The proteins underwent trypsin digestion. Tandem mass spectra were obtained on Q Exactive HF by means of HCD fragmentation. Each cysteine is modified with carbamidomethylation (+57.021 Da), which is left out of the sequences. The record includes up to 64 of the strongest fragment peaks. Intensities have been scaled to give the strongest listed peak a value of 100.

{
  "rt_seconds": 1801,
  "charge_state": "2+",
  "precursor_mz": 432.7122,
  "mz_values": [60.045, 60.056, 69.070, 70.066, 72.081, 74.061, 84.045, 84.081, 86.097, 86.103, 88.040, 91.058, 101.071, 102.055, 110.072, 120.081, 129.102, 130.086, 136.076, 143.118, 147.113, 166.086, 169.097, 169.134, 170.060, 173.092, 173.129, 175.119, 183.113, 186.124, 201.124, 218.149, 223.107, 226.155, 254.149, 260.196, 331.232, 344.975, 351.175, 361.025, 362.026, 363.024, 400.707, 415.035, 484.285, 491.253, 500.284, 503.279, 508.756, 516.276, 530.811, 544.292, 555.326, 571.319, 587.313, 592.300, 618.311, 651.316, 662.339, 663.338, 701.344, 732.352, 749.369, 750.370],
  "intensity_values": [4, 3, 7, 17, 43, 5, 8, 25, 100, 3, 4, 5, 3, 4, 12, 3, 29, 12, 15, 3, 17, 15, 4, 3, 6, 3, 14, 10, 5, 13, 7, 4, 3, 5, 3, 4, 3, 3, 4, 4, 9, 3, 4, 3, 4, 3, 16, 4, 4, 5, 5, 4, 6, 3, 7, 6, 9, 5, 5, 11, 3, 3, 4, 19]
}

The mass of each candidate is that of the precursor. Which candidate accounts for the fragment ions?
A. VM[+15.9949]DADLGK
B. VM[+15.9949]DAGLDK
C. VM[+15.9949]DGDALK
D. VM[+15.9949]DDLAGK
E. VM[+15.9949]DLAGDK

VM[+15.9949]DGDALK, labeled C.

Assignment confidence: good
Fragment matches: 147.113 y1, 260.196 y2, 331.232 y3, 503.279 y5, 618.311 y6, 129.102 y1-18, 130.086 y1-17, 701.344 y7-64, 183.113 b2-64, 400.707 prec-64(2+), 72.081 V immonium, 84.081 K-17 immonium, 86.097 L/I immonium, 88.040 D immonium